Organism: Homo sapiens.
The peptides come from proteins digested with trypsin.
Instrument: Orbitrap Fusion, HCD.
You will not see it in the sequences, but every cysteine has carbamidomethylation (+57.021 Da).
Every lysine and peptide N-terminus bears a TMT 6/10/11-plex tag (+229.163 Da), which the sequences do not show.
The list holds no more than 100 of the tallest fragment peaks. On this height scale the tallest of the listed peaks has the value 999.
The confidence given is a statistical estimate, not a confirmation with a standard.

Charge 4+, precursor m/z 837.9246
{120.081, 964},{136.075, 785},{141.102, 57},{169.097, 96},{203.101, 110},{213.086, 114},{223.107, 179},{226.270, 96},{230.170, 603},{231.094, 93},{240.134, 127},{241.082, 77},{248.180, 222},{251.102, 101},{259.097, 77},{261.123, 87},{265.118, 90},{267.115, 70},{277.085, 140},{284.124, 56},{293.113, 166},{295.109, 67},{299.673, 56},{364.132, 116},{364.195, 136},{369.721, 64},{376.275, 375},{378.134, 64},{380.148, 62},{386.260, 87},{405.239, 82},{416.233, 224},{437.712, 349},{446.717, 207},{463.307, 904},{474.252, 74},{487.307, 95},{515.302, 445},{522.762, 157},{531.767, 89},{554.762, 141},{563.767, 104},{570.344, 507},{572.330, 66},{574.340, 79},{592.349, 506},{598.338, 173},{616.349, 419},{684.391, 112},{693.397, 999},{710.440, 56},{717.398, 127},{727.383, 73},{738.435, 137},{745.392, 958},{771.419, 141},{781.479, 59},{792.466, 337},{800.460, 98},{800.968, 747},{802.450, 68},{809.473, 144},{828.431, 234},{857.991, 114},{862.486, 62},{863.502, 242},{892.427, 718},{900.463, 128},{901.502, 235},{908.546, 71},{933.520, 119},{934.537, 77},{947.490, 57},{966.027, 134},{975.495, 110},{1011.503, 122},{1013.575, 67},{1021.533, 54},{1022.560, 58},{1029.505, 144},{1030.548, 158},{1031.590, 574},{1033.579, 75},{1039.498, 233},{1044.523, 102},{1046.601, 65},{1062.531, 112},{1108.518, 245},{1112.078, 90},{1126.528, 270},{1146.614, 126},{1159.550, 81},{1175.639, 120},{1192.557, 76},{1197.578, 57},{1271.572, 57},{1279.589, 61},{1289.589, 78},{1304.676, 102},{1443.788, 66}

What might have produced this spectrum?
GEVTEM[Oxidation]FSYEESNPKDPAAVTESK
Estimated probability: 0.99

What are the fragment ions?
* 693.397 = y4
* 120.081 = Imm-F
* 745.392 = b5
* 463.307 = y2
* 136.075 = Imm-Y
* 800.968 = y11^2+
* 892.427 = b6
* 230.170 = tag ion
* 1031.590 = y8
* 570.344 = PKD internal
* 592.349 = y3
* 515.302 = b3
* 616.349 = b4
* 376.275 = y1
* 792.466 = y5
* 1126.528 = b8
* 1108.518 = b8-H2O
* 863.502 = y6
* 901.502 = y13^2+
* 828.431 = b6-CH4SO
* 1039.498 = b7
* 416.233 = b2
* 223.107 = SY-CO internal
* 598.338 = b4-H2O
* 293.113 = YE internal
* 1030.548 = y15^2+
* 809.473 = PKDPAA internal
* 277.085 = EM[Oxidation] internal
* 738.435 = PKDPA internal
* 966.027 = y14^2+
* 240.134 = PAA internal
* 717.398 = a5
* 1146.614 = y9
* 1011.503 = a7
* 857.991 = y12^2+
* 213.086 = DP internal
* 1062.531 = b8-CH4SO
* 684.391 = NPKD internal
* 975.495 = b7-CH4SO
* 251.102 = SY internal
* 169.097 = PA internal
* 487.307 = a3
* 1112.078 = y16^2+
* 265.118 = YE-CO internal
* 1159.550 = b16^2+
* 574.340 = y3-H2O
* 1289.589 = b9
* 934.537 = y7
* 727.383 = b5-H2O
* 267.115 = M[Oxidation]F-CO internal
* 1013.575 = y8-H2O
* 295.109 = M[Oxidation]F internal
* 572.330 = y12^3+
* 378.134 = TEM[Oxidation] internal
* 1271.572 = b9-H2O
* 141.102 = PA-CO internal
* 284.124 = DPA internal
* 1021.533 = y15-H2O^2+

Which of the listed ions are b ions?
b2, b3, b4, b5, b6, b7, b8, b9 and b16.

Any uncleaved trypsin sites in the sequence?
1, namely after K15.

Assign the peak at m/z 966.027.
The peak at m/z 966.027 belongs to y14^2+, i.e. the last 14 residues (ESNPKDPAAVTESK), charge 2+.